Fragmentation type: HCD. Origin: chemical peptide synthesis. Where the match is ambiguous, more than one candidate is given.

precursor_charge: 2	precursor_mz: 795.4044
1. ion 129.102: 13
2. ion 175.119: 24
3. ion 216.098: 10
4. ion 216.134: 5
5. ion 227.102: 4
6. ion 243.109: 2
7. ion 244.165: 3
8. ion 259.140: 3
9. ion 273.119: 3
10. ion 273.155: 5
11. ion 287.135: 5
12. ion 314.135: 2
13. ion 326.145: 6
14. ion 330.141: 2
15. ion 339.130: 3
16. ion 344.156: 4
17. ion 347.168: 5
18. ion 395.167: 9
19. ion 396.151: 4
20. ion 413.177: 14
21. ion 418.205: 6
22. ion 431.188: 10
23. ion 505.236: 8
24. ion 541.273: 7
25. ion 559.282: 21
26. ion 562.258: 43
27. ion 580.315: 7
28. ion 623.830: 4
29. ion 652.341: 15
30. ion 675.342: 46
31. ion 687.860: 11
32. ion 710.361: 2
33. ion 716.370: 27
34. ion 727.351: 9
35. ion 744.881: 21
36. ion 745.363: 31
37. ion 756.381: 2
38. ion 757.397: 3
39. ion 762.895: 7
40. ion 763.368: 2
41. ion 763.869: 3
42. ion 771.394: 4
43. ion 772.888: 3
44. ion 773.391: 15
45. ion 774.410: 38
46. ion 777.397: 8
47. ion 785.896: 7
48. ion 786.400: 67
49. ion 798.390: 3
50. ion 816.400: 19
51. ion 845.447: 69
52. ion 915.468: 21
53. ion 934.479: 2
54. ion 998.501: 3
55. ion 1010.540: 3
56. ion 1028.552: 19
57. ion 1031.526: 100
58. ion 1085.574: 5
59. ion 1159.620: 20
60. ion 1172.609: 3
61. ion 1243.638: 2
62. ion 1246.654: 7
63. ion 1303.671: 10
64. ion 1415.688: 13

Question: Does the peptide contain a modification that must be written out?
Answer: No modifications to list.

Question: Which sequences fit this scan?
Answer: TGGAGSKWAVLGSAGDR [0.99]

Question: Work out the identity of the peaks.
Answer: 175.12 y1, 216.10 b3, 216.13 internal-SK, 243.11 internal-GGAG, 259.14 a4, 273.12 y2-NH3, 273.16 internal-GSK, 287.14 b4, 326.15 b5-H2O, 330.14 y3-NH3, 344.16 b5, 347.17 y3, 413.18 b6-H2O, 418.21 y4, 431.19 b6, 505.24 y5, 541.27 b7-H2O, 559.28 b7, 562.26 y6, 580.32 y11^2+, 623.83 y12^2+, 652.34 y13^2+, 675.34 y7, 687.86 y14^2+, 716.37 y15^2+, 727.35 b8-H2O, 744.88 y16^2+, 745.36 b8, 774.41 y8, 786.40 precursor-H2O^2+, 798.39 b9-H2O, 816.40 b9, 845.45 y9, 915.47 b10, 1010.54 b11-H2O, 1028.55 b11, 1031.53 y10, 1085.57 b12, 1159.62 y11, 1172.61 b13, 1243.64 b14, 1246.65 y12, 1303.67 y13, 1415.69 b16

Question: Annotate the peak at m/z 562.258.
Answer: That's y6 at m/z 562.258, in other words the last 6 residues (GSAGDR), charge 1+.